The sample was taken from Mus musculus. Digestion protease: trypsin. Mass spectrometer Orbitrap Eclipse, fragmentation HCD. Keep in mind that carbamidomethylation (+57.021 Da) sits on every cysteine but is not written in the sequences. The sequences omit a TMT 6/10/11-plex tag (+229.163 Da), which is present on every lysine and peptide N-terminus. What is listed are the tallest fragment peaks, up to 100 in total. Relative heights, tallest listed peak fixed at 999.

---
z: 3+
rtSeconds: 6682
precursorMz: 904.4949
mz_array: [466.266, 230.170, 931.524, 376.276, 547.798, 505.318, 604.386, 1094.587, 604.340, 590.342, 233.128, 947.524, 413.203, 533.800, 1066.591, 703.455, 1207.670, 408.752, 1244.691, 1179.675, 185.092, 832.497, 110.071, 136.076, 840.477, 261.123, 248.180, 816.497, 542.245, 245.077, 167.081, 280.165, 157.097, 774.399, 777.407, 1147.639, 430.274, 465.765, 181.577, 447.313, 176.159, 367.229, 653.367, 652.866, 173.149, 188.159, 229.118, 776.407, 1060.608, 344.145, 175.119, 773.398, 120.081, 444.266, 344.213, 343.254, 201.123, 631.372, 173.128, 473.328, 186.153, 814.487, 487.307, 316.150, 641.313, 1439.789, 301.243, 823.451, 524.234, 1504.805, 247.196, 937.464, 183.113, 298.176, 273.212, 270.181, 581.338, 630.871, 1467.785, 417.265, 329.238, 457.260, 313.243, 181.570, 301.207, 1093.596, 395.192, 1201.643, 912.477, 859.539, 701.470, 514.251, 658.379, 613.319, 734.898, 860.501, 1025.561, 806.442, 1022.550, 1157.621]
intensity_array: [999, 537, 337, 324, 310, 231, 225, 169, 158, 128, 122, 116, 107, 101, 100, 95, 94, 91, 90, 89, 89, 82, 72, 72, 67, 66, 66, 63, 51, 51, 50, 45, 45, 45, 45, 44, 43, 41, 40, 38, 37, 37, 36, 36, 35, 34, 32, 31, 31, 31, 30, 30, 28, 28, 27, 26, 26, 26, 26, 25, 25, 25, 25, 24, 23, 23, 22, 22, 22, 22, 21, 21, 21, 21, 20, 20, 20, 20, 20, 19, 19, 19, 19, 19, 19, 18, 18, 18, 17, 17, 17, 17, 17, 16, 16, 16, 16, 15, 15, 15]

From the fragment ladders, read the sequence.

With m/z 904.4949 and charge 3+, the precursor has a neutral mass of 2710.463 Da.

The y-ion series, read from the C-terminus, with a start of 19.018 (water plus a proton):
y1 376.276: +357.258 = K(+229.16)
y2 505.318: +129.042 = E
y3 604.386: +99.068 = V
y4 703.455: +99.069 = V
y5 832.497: +129.042 = E
y6 947.524: +115.027 = D
y7 1060.608: +113.084 = L/I
y8 1147.639: +87.031 = S
y9 1244.691: +97.052 = P
y11 1504.805: +260.114 = maybe L/I + M(+15.99), or P + Y; order not shown
What is left from the last y ion to MH+: 1206.67 = a gap (residues unknown)

The b ladder begins at 1.007 (a proton) and is read from the N-terminus:
b1 344.213: +343.206 = N with the terminal +229.16
b2 701.470: +357.257 = K(+229.16)
b3 816.497: +115.027 = D
b4 931.524: +115.027 = D
b5 1094.587: +163.063 = Y
b6 1207.670: +113.083 = L/I
b8 1467.785: +260.115 = maybe L/I + M(+15.99), or P + Y; order not shown

Reading, N- to C-terminus: NKDDYL{260.115}PSLDEVVEK (unresolved stretches are given as masses). Mass does not tell L from I, so L stands for either.

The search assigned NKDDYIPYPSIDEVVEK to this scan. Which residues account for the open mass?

The gap of 260.115 is PY, calculated 260.116.
Total: 2710.467 Da calculated, 2710.463 Da from the precursor.

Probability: 0.99
Fragment annotation:
mz,ion
376.276,y1
505.318,y2
604.386,y3
703.455,y4
832.497,y5
947.524,y6
1060.608,y7
1147.639,y8
1244.691,y9
1504.805,y11
344.213,b1
701.470,b2
816.497,b3
408.752,b3²⁺
931.524,b4
466.266,b4²⁺
1094.587,b5
547.798,b5²⁺
1207.670,b6
604.340,b6²⁺
652.866,b7²⁺
1467.785,b8
487.307,y2-H2O
814.487,y5-H2O
457.260,b4-H2O²⁺
1066.591,a5
1179.675,a6
1439.789,a8
157.097,internal PS-CO
167.081,internal PS-H2O
173.128,internal SI-CO
183.113,internal SI-H2O
185.092,internal PS
201.123,internal SI
229.118,internal ID
233.128,internal PY-CO
245.077,internal DE
261.123,internal PY
280.165,internal PSI-H2O
298.176,internal PSI
316.150,internal SID
344.145,internal DEV
413.203,internal PSID
542.245,internal PSIDE
641.313,internal PSIDEV
136.076,imm Y
230.170,cleaved tag
653.367,b7²⁺ 13C